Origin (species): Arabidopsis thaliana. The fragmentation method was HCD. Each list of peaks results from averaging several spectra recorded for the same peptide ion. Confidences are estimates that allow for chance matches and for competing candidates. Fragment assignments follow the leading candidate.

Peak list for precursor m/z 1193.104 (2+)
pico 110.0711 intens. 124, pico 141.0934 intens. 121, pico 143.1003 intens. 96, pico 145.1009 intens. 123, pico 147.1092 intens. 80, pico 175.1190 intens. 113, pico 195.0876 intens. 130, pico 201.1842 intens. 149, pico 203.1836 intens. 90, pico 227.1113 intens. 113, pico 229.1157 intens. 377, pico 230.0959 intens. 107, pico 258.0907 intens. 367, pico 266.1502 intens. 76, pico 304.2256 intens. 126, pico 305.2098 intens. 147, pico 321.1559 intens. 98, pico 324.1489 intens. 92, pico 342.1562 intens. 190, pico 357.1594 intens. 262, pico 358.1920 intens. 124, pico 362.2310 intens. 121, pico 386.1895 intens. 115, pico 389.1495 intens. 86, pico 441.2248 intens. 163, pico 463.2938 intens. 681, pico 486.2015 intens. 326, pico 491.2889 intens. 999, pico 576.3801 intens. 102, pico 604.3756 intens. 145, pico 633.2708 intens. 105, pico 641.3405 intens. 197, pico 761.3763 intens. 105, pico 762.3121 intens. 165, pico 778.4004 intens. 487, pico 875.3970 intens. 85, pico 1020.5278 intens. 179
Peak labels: 175.1190 y1 | 641.3405 y5 | 778.4004 y6 | 1020.5278 y8 | 491.2889 b1 | 604.3756 b2 | 321.1559 y2-NH3 | 761.3763 y6-NH3 | 463.2938 a1 | 576.3801 a2 | 195.0876 internal HG | 229.1157 internal VE | 230.0959 internal PC(cam)-CO | 258.0907 internal PC(cam) | 342.1562 internal HGF | 357.1594 internal PC(cam)V | 389.1495 internal C(cam)VE | 441.2248 internal HGFV | 486.2015 internal PC(cam)VE | 633.2708 internal PC(cam)VEF | 762.3121 internal PC(cam)VEFE | 110.0711 imm H | 305.2098 intact tag
Proposed sequence: (itraq8)-WIPC(cam)VEFELEHGFVYR
Posterior probability: 90%
Could also be: none in contention
Monoisotopic mass: 2384.1930 Da
Order taken from the database: P3-E8, L9-E10, G12-Y15